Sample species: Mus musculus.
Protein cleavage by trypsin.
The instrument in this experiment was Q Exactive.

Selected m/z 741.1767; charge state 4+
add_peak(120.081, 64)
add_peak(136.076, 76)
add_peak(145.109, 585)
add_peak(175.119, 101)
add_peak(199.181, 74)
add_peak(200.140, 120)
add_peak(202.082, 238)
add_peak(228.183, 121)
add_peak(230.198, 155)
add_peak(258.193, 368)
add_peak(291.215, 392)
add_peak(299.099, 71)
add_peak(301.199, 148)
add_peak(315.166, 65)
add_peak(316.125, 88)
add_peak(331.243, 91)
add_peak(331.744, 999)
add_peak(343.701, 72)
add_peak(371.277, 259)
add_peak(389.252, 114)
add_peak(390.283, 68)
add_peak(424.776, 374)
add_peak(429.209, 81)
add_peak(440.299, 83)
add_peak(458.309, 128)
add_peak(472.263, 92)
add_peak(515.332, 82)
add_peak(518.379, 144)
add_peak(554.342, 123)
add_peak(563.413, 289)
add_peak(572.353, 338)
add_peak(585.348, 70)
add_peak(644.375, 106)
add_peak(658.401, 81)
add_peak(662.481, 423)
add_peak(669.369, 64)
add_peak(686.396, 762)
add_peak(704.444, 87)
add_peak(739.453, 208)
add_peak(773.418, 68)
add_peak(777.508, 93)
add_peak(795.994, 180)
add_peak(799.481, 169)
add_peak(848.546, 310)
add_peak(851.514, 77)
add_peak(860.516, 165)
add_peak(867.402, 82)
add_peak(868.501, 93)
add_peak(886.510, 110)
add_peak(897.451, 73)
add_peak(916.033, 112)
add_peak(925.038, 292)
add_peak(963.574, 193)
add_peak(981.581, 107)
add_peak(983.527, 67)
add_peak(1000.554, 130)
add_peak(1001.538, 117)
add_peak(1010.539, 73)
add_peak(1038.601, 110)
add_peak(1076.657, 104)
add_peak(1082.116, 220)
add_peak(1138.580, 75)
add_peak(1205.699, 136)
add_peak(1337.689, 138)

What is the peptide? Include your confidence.
[iTRAQ4plex]-IISNNLSNIEELK[iTRAQ4plex]EIDADVK[iTRAQ4plex]K[iTRAQ4plex], 99%

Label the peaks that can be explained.
331.744 -> y3 2+ | 686.396 -> b5 | 145.109 -> intact tag | 662.481 -> y3 | 291.215 -> y1 | 424.776 -> y5 2+ | 258.193 -> b1 | 572.353 -> b4 | 848.546 -> y5 | 925.038 -> y12 2+ | 563.413 -> y2 | 371.277 -> b2 | 202.082 -> internal SN | 1082.116 -> y15 2+ | 739.453 -> y9 2+ | 963.574 -> y6 | 795.994 -> y10 2+ | 799.481 -> b6 | 860.516 -> y11 2+ | 230.198 -> a1 | 1205.699 -> y8 | 1000.554 -> b8 | 458.309 -> b3 | 554.342 -> b4-H2O | 916.033 -> y12-H2O 2+ | 886.510 -> b7 | 1038.601 -> y14 2+ | 981.581 -> y13 2+ | 644.375 -> internal EELK[iTRAQ4plex] | 1076.657 -> y7 | 868.501 -> b7-H2O | 777.508 -> y4 | 316.125 -> internal SNN | 440.299 -> b3-H2O | 515.332 -> internal ELK[iTRAQ4plex] | 658.401 -> a5 | 429.209 -> internal ISNN | 851.514 -> y11-H2O 2+ | 983.527 -> b8-NH3 | 315.166 -> internal ISN | 669.369 -> b5-NH3

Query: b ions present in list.
b1, b2, b3, b4, b5, b6, b7 and b8.